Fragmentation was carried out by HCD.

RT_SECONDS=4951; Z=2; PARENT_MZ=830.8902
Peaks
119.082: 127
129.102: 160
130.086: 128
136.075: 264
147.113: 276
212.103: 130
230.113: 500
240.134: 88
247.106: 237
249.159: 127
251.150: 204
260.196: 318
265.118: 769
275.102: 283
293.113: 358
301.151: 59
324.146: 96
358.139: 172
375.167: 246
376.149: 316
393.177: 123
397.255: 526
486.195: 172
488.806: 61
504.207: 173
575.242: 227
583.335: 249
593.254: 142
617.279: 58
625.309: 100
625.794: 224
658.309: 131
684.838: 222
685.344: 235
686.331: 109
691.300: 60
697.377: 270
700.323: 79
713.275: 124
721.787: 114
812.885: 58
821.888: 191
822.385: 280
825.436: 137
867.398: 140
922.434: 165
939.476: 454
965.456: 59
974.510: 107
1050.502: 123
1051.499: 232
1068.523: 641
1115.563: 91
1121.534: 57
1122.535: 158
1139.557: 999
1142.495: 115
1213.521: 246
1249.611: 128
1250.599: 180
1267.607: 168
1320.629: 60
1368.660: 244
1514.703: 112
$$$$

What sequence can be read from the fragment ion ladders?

Precursor m/z 830.8902, charge 2+, neutral mass 1659.766 Da.

y series | from C-terminus | start H2O + H+ (19.018):
y1 147.113: +128.095 = K
y2 260.196: +113.083 = L/I
y3 397.255: +137.059 = H
y4 583.335: +186.080 = W
y5 697.377: +114.042 = N
y6 825.436: +128.059 = Q
y7 939.476: +114.040 = N
y8 1068.523: +129.047 = E
y9 1139.557: +71.034 = A
y10 1267.607: +128.050 = Q
y11 1368.660: +101.053 = T
Delta (MH+ - last y): 292.11 = perhaps E + Y (order unknown)

b fragments, read from the N-terminus, starting with one proton (1.007):
b2 293.113: +292.106 = perhaps E + Y (order unknown)
b 593.254: +300.141 = perhaps H + Y, or N + W (order unknown)

That gives [gap 292.106]TQAENQNWHLK; these steps do not settle the rest. I and L are not distinguished.

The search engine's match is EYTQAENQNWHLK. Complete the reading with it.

292.106: EY, 292.106 by calculation
The whole peptide comes to 1659.764 Da, against 1659.766 measured.

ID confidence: high, 99%
Ions assigned: y1 = 147.11 | y2 = 260.20 | y3 = 397.26 | y4 = 583.34 | y5 = 697.38 | y6 = 825.44 | y7 = 939.48 | y8 = 1068.52 | y9 = 1139.56 | y10 = 1267.61 | y11 = 1368.66 | y11(2+) = 684.84 | b2 = 293.11 | b5 = 593.25 | y1-18 = 129.10 | y1-17 = 130.09 | y8-18 = 1050.50 | y8-17 = 1051.50 | y9-17 = 1122.54 | y10-18 = 1249.61 | y10-17 = 1250.60 | y10-18(2+) = 625.31 | y10-17(2+) = 625.79 | y12-17 = 1514.70 | b2-18 = 275.10 | b3-18 = 376.15 | b4-18 = 504.21 | b5-18 = 575.24 | a2 = 265.12 | p-18(2+) = 821.89 | int(TQ-18) = 212.10 | int(TQ) = 230.11 | int(HL) = 251.15 | int(TQA) = 301.15 | int(WH) = 324.15 | int(YTQ-18) = 375.17 | int(YTQ) = 393.18 | int(ENQN) = 486.20 | imm(Y) = 136.08 | y11(2+) isotope = 685.34 | p-18(2+) isotope = 822.39